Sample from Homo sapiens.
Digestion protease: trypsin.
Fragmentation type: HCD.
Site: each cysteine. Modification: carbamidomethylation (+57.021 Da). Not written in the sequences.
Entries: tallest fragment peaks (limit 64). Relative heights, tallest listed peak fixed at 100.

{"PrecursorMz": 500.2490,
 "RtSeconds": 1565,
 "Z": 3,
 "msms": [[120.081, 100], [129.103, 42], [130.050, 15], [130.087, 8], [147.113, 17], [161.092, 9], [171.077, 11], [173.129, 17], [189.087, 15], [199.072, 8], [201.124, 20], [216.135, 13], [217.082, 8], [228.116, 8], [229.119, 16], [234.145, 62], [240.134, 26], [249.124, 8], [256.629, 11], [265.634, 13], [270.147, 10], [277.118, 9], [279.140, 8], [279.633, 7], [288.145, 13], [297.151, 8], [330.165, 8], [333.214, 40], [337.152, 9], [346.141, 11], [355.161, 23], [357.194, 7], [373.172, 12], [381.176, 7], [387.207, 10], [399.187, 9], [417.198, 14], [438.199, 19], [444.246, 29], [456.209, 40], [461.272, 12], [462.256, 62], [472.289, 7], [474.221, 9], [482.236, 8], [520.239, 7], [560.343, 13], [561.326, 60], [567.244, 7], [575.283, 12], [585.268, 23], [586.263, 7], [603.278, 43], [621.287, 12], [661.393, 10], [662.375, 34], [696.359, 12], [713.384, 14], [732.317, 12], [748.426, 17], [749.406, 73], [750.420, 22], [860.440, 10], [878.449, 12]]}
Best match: EKDTFESTVQ[Deamidated]VSK
ID confidence: 99%
Calculated mass: 1497.7199 Da; Mass error: +3.5 ppm; Intensity explained: 72%; Species: Homo sapiens; Order not shown by the fragments: E1-D3
Annotation: 147.113 y1 | 234.145 y2 | 333.214 y3 | 462.256 y4 | 561.326 y5 | 662.375 y6 | 749.406 y7 | 878.449 y8 | 373.172 b3 | 474.221 b4 | 621.287 b5 | 129.103 y1-H2O | 130.087 y1-NH3 | 216.135 y2-H2O | 444.246 y4-H2O | 860.440 y8-H2O | 240.134 b2-H2O | 355.161 b3-H2O | 456.209 b4-H2O | 603.278 b5-H2O | 732.317 b6-H2O | 161.092 int. ST-CO | 171.077 int. ST-H2O | 173.129 int. TV-CO | 189.087 int. ST | 199.072 int. DT-H2O | 201.124 int. TV | 217.082 int. DT | 229.119 int. VQ[Deamidated] | 249.124 int. TF | 277.118 int. FE | 330.165 int. TVQ[Deamidated] | 417.198 int. ESTV | 120.081 F immonium